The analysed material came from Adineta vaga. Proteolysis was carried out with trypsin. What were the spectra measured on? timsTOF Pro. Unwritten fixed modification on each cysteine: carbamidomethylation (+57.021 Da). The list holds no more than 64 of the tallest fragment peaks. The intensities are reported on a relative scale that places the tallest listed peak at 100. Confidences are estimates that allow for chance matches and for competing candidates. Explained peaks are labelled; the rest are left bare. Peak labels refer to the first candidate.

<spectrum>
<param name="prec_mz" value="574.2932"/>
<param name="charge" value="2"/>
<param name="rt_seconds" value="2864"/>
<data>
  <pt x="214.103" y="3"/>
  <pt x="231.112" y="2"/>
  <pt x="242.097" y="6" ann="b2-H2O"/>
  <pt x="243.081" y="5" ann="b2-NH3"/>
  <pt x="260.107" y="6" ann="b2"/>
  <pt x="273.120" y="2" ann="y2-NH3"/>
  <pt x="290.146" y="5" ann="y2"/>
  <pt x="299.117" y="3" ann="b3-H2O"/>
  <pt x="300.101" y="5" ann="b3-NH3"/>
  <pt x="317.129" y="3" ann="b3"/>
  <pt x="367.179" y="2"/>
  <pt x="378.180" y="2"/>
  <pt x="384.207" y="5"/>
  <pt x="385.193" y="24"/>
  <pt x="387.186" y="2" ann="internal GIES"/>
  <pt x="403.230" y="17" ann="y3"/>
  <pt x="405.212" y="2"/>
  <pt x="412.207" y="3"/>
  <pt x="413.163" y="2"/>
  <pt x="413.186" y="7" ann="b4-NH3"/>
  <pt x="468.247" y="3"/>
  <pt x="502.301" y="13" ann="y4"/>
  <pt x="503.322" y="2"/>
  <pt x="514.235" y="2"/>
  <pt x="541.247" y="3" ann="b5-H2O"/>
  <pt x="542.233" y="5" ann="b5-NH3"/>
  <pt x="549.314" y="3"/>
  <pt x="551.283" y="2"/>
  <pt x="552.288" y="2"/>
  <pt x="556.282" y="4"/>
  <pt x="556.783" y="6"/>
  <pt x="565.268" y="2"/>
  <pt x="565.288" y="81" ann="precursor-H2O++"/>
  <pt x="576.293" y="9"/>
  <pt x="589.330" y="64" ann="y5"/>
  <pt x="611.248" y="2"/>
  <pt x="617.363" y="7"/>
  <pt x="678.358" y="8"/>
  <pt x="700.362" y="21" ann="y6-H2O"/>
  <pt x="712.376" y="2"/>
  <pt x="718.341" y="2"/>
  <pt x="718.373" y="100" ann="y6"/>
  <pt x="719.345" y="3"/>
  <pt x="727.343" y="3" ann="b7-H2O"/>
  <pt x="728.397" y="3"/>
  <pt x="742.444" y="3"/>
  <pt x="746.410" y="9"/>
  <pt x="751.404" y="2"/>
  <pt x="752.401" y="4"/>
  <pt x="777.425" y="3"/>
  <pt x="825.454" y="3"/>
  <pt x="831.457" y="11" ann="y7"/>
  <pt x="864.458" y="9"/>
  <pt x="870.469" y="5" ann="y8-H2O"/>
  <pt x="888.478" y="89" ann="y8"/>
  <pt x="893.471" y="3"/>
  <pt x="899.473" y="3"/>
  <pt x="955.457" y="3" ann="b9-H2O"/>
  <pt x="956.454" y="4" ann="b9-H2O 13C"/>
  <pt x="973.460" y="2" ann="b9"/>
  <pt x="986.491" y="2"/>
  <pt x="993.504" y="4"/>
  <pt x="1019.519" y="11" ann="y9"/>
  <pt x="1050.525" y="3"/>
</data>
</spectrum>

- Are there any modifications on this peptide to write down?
  No.

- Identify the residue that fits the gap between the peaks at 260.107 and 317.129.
  A gap of 57.022 fits glycine (G), residue mass 57.021.

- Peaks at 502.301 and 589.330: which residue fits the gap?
  Peak-to-peak difference 87.029; matches serine (S), residue mass 87.032.

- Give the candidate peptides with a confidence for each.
  QMGIESVIDR (0.99)